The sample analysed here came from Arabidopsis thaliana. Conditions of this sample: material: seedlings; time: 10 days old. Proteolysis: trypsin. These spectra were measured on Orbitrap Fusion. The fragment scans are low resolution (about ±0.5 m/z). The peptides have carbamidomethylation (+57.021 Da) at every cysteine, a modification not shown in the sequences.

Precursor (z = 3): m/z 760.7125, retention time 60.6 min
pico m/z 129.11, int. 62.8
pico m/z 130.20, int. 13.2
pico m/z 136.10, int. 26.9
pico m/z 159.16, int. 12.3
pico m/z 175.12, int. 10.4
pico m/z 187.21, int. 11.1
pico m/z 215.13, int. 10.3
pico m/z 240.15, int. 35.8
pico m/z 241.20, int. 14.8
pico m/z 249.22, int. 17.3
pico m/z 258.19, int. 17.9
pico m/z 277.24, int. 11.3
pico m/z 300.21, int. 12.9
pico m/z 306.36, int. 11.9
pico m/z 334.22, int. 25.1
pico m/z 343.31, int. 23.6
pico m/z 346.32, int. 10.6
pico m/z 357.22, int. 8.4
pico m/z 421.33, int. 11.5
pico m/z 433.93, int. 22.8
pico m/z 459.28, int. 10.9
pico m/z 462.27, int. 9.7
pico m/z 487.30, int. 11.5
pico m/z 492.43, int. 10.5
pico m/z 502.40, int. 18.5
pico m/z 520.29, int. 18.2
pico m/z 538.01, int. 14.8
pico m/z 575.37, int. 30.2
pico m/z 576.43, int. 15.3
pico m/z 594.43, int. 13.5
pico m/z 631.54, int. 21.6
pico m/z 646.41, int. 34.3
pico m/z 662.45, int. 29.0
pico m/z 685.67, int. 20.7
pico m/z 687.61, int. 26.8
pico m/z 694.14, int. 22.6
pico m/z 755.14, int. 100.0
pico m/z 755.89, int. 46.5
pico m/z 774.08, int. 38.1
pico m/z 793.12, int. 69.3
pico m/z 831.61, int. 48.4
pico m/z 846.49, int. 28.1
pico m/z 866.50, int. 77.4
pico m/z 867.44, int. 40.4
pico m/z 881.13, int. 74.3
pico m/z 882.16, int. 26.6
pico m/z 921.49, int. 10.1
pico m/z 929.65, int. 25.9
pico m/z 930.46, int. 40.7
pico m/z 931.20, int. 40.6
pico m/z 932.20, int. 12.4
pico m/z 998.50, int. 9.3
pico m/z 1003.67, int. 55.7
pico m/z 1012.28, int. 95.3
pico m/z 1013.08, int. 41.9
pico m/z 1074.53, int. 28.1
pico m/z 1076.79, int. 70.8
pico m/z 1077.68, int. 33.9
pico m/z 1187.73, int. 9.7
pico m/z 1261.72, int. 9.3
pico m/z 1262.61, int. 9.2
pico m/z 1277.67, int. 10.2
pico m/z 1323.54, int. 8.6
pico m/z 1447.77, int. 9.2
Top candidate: KEYVVDVWSGNHPFYLGNR
Certainty: firm
Competing matches: none found
PTMs: none | Chemical formula: C106H150N28O29 | Mass error: +1.5 ppm | Intensity explained: 52% | Bond coverage: 13 of 18 | Protein match: Large ribosomal subunit protein bL31c (RPL31, Q9FWS4) | Location: 78-96 | Species: Arabidopsis thaliana | Observed mass: 2279.116 Da
Peak labels: imm Y (136.10); imm W (159.16); y1 (175.12); b2-H2O (240.15); b2 (258.19); y3 (346.32); b3 or y11^3+ (421.33); y7^2+ (433.93); y4 (459.28); y8^2+ or b4-H2O (502.40); b4 (520.29); y11^2+ (631.54); precursor-H2O^3+ (755.14); y13^2+ (774.08); y14^2+ (831.61); y7 (866.50); y7 isotope (867.44); y15^2+ (881.13); y16-H2O^2+ (921.49); y16^2+ (930.46); y8 (1003.67); y17^2+ (1012.28); y18^2+ (1076.79); y11 (1261.72); y11 isotope (1262.61); b11 (1277.67); y12 (1447.77)